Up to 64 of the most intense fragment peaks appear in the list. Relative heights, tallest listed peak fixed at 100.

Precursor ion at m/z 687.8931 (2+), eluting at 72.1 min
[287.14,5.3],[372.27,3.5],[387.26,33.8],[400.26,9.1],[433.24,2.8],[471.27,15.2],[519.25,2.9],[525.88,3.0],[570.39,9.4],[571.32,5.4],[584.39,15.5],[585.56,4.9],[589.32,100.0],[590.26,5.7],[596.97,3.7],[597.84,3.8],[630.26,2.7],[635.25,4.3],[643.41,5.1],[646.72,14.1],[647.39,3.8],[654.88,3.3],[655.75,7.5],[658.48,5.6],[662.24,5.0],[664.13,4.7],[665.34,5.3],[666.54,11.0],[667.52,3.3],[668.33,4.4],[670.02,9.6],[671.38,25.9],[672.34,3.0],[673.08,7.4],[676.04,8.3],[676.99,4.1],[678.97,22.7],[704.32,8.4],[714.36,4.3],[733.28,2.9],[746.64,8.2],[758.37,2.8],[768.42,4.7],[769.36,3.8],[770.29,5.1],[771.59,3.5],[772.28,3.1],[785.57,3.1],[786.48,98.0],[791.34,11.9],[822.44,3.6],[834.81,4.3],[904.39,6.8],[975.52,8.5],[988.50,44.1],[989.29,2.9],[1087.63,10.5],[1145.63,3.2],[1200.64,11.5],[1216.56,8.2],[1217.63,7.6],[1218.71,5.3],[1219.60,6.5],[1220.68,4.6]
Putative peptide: (tmt)-GLALSN(deam)SDVIR
Confidence in the match: 99%
Modified residues: a TMT 6/10/11-plex tag on the N-terminus and deamidation on N6
Mass error: -0.1 ppm
Explained intensity: 68%
Cleavages seen: 9 of 10
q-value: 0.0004
Protein match: Ubiquitin carboxyl-terminal hydrolase isozyme L5 (UCHL5, Q9Y5K5)
Protein positions: 127-137
Species: Homo sapiens
Residues the ladder does not order: S7-D8
Ion assignments: y3 (387.26), y5 (589.32), y6 (704.32), y7 (791.34), y8 (904.39), y9 (975.52), b1 (287.14), b2 (400.26), b3 (471.27), b4 (584.39), b5 (671.38), b6 (786.48), b8 (988.50), b9 (1087.63), b10 (1200.64), b6-H2O (768.42), a2 (372.27), a5 (643.41), precursor-H2O^2+ (678.97), b4 13C (585.56), y5 13C (590.26), b5 13C (672.34)

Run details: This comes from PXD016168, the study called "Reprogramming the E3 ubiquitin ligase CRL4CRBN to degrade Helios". Material from Homo sapiens was analysed. Digestion enzyme: trypsin. The fragmentation method was CID, and the measurements were made on Orbitrap Fusion Lumos. Fragments were measured at unit resolution, so match them within 0.5 m/z.